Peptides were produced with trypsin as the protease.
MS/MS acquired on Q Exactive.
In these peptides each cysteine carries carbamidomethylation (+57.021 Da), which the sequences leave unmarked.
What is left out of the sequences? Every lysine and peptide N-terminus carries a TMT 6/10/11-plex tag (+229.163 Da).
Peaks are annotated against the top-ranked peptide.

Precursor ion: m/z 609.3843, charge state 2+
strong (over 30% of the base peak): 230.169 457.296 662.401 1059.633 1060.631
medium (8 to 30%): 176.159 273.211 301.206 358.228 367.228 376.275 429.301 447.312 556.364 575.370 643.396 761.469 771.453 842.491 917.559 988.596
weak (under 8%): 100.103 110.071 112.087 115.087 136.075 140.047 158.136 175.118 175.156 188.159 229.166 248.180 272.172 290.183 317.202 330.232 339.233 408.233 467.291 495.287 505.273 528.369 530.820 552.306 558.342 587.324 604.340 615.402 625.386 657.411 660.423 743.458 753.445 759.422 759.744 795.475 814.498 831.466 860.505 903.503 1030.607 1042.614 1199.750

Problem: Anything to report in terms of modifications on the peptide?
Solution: Negative.

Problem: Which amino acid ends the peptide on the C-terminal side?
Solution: K = lysine.

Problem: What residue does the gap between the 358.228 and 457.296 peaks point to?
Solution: Gap 99.068: valine (V), residue mass 99.068.

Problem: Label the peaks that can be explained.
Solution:
y1 +K	376.275
y2 +A	447.312
y3 +Q	575.370
y4 +S	662.401
y5 +V	761.469
y7 +GV	917.559
b1 +A	301.206
b2 +G	358.228
b3 +V	457.296
b4 +V	556.364
b5 +S	643.396
b6 +Q	771.453
b7 +A	842.491
y3-NH3	558.342
y5-H2O	743.458
b5-H2O	625.386
b6-H2O	753.445
a1	273.211
a2	330.232
a3	429.301
a4	528.369
a5	615.402
a7	814.498
whole tag	230.169

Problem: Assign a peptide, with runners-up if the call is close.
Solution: AGVVSQAK
Posterior probability: 99%

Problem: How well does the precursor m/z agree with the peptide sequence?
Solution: Against the calculated m/z of 609.3845, the error is -0.4 ppm.

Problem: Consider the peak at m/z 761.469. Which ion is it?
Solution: The peak at m/z 761.469 is assigned to y5, which represents the last 5 residues (VSQAK), charge 1+.